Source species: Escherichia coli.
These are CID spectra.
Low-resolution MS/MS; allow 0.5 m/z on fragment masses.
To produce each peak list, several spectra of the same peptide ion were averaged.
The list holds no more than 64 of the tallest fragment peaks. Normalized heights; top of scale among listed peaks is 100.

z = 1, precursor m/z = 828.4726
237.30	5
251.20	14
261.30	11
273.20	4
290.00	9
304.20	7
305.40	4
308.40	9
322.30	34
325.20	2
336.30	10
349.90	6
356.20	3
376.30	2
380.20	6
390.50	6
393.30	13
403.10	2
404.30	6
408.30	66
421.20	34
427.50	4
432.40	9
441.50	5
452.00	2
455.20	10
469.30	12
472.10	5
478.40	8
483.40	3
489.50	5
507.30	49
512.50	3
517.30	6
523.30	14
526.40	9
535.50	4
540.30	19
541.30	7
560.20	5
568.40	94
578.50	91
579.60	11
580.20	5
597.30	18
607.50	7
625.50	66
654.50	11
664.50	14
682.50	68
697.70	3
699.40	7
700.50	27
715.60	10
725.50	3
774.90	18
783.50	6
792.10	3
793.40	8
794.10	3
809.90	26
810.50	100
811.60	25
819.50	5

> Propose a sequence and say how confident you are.
* IHAVFGGK (prob. 99%)

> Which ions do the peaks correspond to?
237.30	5 ?
251.20	14 b_2
261.30	11 y_3
273.20	4 ?
290.00	9 ?
304.20	7 ?
305.40	4 ?
308.40	9 ?
322.30	34 b_3
325.20	2 ?
336.30	10 ?
349.90	6 ?
356.20	3 ?
376.30	2 ?
380.20	6 ?
390.50	6 ?
393.30	13 a_4
403.10	2 ?
404.30	6 ?
408.30	66 y_4
421.20	34 b_4
427.50	4 ?
432.40	9 ?
441.50	5 ?
452.00	2 ?
455.20	10 ?
469.30	12 ?
472.10	5 ?
478.40	8 ?
483.40	3 ?
489.50	5 ?
507.30	49 y_5
512.50	3 ?
517.30	6 ?
523.30	14 ?
526.40	9 ?
535.50	4 ?
540.30	19 a_5
541.30	7 ?
560.20	5 ?
568.40	94 b_5
578.50	91 y_6
579.60	11 y_6 iso1
580.20	5 ?
597.30	18 a_6
607.50	7 ?
625.50	66 b_6
654.50	11 a_7
664.50	14 b_7-H2O
682.50	68 b_7
697.70	3 ?
699.40	7 ?
700.50	27 ?
715.60	10 y_7
725.50	3 ?
774.90	18 ?
783.50	6 ?
792.10	3 ?
793.40	8 ?
794.10	3 ?
809.90	26 ?
810.50	100 parent-H2O
811.60	25 ?
819.50	5 ?

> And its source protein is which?
Hydrogenase-1 large chain (hyaB, P0ACD8), residues 219 to 226.

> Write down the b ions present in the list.
b2, b3, b4, b5, b6 and b7.

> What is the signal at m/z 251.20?
The identity of the m/z 251.20 peak is b_2: the first 2 residues (IH), charge 1+.

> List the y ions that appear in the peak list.
y3, y4, y5, y6 and y7.